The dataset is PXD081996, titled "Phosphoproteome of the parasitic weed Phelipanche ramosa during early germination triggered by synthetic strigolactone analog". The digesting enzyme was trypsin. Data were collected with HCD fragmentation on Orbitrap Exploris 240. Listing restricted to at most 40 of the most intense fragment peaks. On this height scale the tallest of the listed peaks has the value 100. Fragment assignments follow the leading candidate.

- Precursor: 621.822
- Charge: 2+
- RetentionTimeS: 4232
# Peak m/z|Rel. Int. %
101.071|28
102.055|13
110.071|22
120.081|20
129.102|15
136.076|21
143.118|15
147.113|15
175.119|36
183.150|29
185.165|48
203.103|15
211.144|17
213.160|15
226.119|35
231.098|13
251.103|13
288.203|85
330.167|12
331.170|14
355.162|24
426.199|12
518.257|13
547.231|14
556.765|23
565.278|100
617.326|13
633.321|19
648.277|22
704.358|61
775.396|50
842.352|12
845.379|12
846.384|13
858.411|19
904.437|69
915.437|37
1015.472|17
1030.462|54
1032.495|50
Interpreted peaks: 565.278 [y10^2+], 288.203 [y2], 904.437 [y8], 704.358 [y6], 775.396 [y7], 1032.495 [y9], 175.119 [y1], 226.119 [int(PQ)], 183.150 [a2], 101.071 [imm. Q], 355.162 [int(PQE)], 556.765 [y10-17^2+], 1015.472 [y9-17], 211.144 [b2], 617.326 [y5], 102.055 [imm. E], 518.257 [y4], 426.199 [int(PQEA)]
Sequence: LPQEASVDDLR
Confidence: 99%
Chemical formula: C52H87N15O20
Order taken from the database: none